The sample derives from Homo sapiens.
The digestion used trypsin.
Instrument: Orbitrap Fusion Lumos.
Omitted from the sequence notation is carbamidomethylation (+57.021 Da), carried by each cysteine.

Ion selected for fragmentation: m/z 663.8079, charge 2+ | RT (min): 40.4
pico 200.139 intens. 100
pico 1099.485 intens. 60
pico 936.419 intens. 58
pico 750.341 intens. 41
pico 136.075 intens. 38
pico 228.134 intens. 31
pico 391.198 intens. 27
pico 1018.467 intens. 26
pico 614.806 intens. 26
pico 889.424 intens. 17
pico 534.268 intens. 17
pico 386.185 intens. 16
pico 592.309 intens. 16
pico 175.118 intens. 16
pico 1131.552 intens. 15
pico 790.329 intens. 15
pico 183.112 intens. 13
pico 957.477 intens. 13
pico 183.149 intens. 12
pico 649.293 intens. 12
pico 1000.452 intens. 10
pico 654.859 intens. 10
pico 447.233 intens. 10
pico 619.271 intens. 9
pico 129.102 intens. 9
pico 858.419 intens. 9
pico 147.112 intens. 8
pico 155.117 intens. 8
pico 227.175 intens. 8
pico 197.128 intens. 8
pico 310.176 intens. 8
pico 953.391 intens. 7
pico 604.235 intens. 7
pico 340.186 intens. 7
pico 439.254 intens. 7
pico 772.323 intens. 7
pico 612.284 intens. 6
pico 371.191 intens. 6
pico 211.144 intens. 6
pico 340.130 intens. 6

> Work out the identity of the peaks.
m/z 147.112: y1
m/z 310.176: y2
m/z 447.233: y3
m/z 534.268: y4
m/z 649.293: y5
m/z 750.341: y6
m/z 936.419: y7
m/z 1099.485: y8
m/z 228.134: b2
m/z 391.198: b3
m/z 129.102: y1-H2O
m/z 200.139: a2
m/z 136.075: imm Y

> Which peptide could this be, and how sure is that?
NLYWTDSHYK
Posterior probability: 0.99

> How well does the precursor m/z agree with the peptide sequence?
Taking 663.8093 as the calculated m/z, the error equals -2.1 ppm.

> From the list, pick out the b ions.
b2 and b3.

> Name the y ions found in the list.
y1, y2, y3, y4, y5, y6, y7 and y8.